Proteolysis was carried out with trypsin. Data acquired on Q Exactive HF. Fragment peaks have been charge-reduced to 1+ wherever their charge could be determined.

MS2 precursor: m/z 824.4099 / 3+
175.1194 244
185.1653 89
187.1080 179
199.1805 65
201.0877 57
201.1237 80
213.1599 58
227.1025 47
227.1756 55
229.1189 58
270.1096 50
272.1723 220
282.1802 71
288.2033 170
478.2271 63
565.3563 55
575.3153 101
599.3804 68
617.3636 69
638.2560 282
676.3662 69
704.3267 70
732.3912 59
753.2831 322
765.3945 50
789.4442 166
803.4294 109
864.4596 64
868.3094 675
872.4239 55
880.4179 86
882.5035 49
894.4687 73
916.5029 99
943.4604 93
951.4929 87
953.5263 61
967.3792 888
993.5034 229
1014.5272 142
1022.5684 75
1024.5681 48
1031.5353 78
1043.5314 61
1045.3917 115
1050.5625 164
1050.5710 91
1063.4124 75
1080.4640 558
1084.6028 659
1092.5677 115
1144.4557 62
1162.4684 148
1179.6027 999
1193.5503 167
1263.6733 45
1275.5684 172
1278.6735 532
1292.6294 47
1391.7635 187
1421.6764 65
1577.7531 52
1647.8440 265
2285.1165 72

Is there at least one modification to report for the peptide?
Yes, the peptide carries carbamidomethylation on C18.

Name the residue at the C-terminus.
The residue is arginine (R).

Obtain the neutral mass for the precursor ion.
Neutral mass: 2470.208 Da; formula: (m/z − 1.00728) × 3.

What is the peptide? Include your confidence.
SVLDQTLHGVEVLIVDDC[Carbamidomethyl]STDR (confidence 99%)

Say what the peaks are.
1179.6027 (b(11)+), 967.3792 (y(8)+), 868.3094 (y(7)+), 1080.4640 (y(9)+), 1278.6735 (b(12)+), 753.2831 (y(6)+), 638.2560 (y(5)+), 175.1194 (y(1)+), 1391.7635 (b(13)+), 187.1080 (b(2)+), 1193.5503 (y(10)+), 1050.5625 (b(10)+), 185.1653 (internal VL-CO), 951.4929 (b(9)+), 201.1237 (internal LD-CO), 1022.5684 (a(10)+), 894.4687 (b(8)+), 2285.1165 (y(20)+), 282.1802 (b(3)-H2O+), 199.1805 (internal LI-CO), 478.2271 (y(4)+), 229.1189 (internal LD), 213.1599 (internal VL), 227.1756 (internal LI), 1577.7531 (y(14)+), 1292.6294 (y(11)+)

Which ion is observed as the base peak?
That's b(11)+ at m/z 1179.6027, in other words the first 11 residues (SVLDQTLHGVE), charge 1+.